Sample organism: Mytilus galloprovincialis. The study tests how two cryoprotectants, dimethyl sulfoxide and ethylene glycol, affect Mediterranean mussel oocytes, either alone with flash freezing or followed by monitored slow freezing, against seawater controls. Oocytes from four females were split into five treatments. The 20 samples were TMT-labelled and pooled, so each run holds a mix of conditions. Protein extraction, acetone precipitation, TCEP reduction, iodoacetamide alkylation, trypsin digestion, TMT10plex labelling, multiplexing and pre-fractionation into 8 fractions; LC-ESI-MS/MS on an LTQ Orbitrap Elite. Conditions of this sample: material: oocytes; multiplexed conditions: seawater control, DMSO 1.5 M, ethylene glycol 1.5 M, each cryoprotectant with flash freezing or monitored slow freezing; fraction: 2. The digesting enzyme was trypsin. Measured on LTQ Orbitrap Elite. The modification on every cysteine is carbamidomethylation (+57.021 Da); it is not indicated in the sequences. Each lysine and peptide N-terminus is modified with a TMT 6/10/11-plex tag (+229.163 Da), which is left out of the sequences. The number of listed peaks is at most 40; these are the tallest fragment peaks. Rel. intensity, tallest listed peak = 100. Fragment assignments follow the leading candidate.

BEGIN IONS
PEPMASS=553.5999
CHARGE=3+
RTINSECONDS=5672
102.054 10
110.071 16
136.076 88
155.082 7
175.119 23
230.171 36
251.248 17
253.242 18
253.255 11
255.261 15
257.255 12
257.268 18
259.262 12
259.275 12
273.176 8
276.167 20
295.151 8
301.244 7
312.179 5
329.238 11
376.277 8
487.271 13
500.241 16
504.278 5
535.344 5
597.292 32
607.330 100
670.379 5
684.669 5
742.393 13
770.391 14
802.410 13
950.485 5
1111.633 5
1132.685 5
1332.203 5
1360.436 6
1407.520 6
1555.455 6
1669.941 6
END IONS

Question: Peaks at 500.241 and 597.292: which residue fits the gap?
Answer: A residue mass of 97.053, that of proline (P), matches the observed gap of 97.051.

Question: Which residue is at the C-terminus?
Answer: Residue: arginine (R).

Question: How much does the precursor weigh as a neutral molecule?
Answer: Neutral mass = 3 × (m/z − 1.00728) = 1657.778 Da.

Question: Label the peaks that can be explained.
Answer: 175.119 is y1, 312.179 is y2, 500.241 is y4, 597.292 is y5, 329.238 is b1, 607.330 is b3, 770.391 is b4, 295.151 is y2-NH3, 301.244 is a1, 742.393 is a4, 155.082 is int(PG), 102.054 is imm. E, 110.071 is imm. H, 136.076 is imm. Y, 230.171 is whole tag

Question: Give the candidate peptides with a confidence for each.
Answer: {"VYDYYEPGMHR": 0.99}

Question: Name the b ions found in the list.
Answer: b1, b3 and b4.